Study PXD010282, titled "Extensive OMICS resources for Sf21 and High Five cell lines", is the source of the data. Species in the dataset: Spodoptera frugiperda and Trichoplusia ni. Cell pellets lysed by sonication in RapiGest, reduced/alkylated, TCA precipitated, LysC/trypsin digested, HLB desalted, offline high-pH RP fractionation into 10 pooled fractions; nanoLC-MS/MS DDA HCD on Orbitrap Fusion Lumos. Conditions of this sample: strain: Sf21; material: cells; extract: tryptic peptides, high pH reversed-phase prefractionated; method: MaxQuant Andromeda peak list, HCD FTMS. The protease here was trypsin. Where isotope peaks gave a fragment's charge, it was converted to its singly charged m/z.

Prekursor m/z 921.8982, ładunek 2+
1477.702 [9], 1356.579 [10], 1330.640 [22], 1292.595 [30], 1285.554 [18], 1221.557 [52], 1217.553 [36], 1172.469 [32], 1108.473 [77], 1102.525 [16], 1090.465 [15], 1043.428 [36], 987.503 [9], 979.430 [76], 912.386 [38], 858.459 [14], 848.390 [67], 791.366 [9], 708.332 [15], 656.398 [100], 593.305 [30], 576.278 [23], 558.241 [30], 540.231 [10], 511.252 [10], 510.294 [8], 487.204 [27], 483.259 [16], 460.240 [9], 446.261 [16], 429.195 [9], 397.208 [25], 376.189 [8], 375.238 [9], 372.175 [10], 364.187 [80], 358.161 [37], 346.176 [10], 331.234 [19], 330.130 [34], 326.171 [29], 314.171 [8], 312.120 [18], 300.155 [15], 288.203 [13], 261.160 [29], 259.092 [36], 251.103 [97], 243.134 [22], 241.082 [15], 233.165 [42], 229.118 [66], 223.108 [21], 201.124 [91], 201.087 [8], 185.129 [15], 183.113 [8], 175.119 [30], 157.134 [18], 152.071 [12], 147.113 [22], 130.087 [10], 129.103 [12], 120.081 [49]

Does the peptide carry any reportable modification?
Yes. Reportable: oxidation on M10 and dioxidation on W12.

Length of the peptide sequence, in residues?
15 residues.

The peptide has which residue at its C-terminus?
Arginine, symbol R.

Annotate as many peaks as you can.
y1 175.119
a2 201.124
b2 229.118
y2 288.203
int(EEA-H2O) 312.120
int(EAL) 314.171
int(EEA) 330.130
b3 358.161
int(LEE) 372.175
y3 375.238
b4 487.204
b5-H2O 540.231
b5 558.241
y4-NH3 576.278
y4 593.305
y5 708.332
y6-CH4SO 791.366
y7-CH4SO 848.390
y7 912.386
y8-CH4SO 979.430
y8 1043.428
y9-CH4SO 1108.473
y9 1172.469
y10-CH4SO 1221.557
y10 1285.554
y11-CH4SO 1292.595

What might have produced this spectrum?
1. DLEEALEMGM(ox)DW(diox)SLR (prob. 90%)